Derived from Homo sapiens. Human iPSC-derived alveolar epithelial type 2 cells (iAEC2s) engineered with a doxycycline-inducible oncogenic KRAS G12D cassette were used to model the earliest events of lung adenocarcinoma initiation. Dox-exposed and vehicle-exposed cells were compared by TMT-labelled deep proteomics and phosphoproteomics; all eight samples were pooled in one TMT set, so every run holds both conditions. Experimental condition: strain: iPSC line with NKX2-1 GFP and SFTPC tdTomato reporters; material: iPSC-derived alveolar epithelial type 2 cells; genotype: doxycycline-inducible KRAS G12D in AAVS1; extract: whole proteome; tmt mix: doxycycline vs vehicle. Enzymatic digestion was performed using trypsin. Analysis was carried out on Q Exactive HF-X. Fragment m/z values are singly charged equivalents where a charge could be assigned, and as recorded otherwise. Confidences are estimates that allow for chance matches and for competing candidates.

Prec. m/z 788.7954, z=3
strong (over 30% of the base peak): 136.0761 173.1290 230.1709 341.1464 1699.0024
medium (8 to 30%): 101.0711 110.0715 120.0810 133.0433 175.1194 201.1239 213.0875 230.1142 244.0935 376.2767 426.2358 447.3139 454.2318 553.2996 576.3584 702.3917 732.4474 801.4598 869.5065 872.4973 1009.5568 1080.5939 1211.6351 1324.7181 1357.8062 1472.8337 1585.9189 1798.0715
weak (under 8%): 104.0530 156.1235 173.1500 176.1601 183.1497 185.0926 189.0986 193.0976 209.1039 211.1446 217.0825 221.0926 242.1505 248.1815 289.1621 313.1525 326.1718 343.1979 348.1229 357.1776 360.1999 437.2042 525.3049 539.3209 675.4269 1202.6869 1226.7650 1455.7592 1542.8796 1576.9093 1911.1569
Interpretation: IPDQLVILDMK(+229.16)HGVEAK(+229.16) - very high, 99%
PTMs: a TMT 6/10/11-plex tag on K11 and a TMT 6/10/11-plex tag on K17 | Theoretical neutral mass: 2363.3652 Da | Bonds covered: 15 of 16 | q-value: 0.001 | Neutral mass: 2363.364 Da | Order not shown by the fragments: I1-P2
Peak labels: immonium Q at 101.0711, immonium M at 104.0530, immonium H at 110.0715, a2 at 183.1497, b2 at 211.1446, intact tag at 230.1709, b3 at 326.1718, int(PDQ) at 341.1464, int(DQL) at 357.1776, y1 at 376.2767, a4 at 426.2358, b4-NH3 at 437.2042, y2 at 447.3139, b4 at 454.2318, int(PDQLV) at 553.2996, y3 at 576.3584, y4 at 675.4269, y5 at 732.4474, y6 at 869.5065, y7 at 1226.7650, y8 at 1357.8062, y9 at 1472.8337, y10 at 1585.9189, y11 at 1699.0024, y12 at 1798.0715, y13 at 1911.1569